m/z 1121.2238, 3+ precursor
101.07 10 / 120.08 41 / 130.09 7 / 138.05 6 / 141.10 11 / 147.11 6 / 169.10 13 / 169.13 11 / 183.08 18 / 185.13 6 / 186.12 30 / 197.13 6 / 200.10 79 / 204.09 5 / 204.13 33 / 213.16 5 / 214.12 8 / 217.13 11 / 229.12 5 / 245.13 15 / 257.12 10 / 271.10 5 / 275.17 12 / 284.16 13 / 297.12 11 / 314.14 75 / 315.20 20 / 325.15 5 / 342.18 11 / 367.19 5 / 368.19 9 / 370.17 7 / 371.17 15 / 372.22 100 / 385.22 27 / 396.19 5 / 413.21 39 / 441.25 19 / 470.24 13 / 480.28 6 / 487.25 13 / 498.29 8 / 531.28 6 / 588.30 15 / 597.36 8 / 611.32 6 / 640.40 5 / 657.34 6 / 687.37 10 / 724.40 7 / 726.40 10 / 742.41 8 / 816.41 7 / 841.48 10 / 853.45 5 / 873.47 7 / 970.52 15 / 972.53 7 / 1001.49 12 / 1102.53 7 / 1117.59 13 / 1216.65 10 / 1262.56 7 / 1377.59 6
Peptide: AQNVPFPVSTLVEFVIAATDC[Carbamidomethyl]TGQEVTDPAK[Carbamidomethyl] - 65%; alternatively none of these - 35%
Observed mass: 3360.650 Da
Explained peaks:
Imm-Q: 101.07
Imm-F: 120.08
internal PA-CO: 141.10
internal PA: 169.10
internal VP-CO: 169.13
b2-NH3: 183.08
internal IA: 185.13
y1-H2O: 186.12
internal VP: 197.13
b2: 200.10
y1: 204.13
internal LV: 213.16
internal NV: 214.12
internal PF-CO: 217.13
internal VE: 229.12
internal PF: 245.13
y2: 275.17
internal PVS: 284.16
b3-NH3: 297.12
b3: 314.14
internal QNV: 342.18
y3: 372.22
a4: 385.22
b4-NH3: 396.19
b4: 413.21
internal VPFP: 441.25
y4: 487.25
internal PVSTL: 498.29
y5: 588.30
internal PVSTLV: 597.36
b6: 657.34
y6: 687.37
y7: 816.41
b8: 853.45
y9: 1001.49
y10: 1102.53
y11: 1262.56
y12: 1377.59

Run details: Sample from Rattus norvegicus. Experimental condition: method: nanoLC-MS/MS, data-dependent acquisition, label-free. Protease: trypsin.